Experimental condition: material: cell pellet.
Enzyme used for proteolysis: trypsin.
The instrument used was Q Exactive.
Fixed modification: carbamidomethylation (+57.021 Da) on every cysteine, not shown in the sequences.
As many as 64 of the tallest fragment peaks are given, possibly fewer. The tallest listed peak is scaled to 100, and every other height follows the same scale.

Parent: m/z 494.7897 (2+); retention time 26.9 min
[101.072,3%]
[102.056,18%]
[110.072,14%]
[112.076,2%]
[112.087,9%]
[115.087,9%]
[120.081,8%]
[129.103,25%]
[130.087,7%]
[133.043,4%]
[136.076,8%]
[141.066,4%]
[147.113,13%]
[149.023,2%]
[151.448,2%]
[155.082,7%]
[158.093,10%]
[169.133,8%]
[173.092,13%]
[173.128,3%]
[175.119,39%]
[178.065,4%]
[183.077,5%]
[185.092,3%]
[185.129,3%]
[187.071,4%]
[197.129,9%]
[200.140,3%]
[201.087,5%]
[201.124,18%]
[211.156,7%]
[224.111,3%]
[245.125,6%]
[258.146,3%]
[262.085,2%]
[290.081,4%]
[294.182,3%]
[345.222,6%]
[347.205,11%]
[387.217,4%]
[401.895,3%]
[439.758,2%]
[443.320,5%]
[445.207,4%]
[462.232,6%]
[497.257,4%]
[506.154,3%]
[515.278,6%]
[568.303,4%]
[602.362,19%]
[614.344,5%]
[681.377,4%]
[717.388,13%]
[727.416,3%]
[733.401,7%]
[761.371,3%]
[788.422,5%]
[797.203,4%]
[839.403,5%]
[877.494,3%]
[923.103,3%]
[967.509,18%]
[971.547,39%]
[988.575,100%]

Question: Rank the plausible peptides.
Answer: RVMQVLSR, 99%

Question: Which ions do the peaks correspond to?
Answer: imm Q (101.072) | imm R-NH3 (112.087) | y1-NH3 (158.093) | y1 (175.119) | y2-NH3 (245.125) | b3 (387.217) | b4 (515.278) | y5 (602.362) | b5 (614.344) | y6 (733.401) | precursor (988.575)

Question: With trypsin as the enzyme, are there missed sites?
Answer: The number of missed sites is 1: after R1.